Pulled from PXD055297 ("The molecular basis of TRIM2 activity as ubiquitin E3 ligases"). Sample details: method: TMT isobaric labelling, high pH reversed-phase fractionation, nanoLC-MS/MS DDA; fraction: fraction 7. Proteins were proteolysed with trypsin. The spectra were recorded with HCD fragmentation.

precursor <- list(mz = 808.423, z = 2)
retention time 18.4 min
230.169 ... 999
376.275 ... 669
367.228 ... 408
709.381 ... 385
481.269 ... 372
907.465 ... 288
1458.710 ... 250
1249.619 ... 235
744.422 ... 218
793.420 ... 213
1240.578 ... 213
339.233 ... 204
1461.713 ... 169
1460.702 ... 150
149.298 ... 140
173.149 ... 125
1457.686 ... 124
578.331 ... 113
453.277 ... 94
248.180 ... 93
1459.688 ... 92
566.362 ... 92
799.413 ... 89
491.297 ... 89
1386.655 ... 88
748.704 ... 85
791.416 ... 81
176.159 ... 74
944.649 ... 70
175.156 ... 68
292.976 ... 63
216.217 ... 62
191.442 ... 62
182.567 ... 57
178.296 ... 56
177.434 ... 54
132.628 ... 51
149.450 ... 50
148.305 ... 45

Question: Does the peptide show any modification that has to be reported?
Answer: Yes, it has a TMT 6/10/11-plex tag on the N-terminus and a TMT 6/10/11-plex tag on K10.

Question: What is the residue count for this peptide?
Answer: Length: 10 residues.

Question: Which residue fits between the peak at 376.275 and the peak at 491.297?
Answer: It works out to 115.022, which fits aspartate (D) (residue mass 115.027).

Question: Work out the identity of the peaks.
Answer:
y1 376.275
y2 491.297
y3 578.331
y5 793.420
y6 907.465
y9 1249.619
b1 367.228
b2 481.269
b4 709.381
b9 1240.578
a1 339.233
a2 453.277
a3 566.362
p-H2O(2+) 799.413
cleaved tag 230.169

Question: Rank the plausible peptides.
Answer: [TMT6plex]-HNLDNSQSDK[TMT6plex] (99%)

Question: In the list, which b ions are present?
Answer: b1, b2, b4 and b9.

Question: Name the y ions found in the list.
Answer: y1, y2, y3, y5, y6 and y9.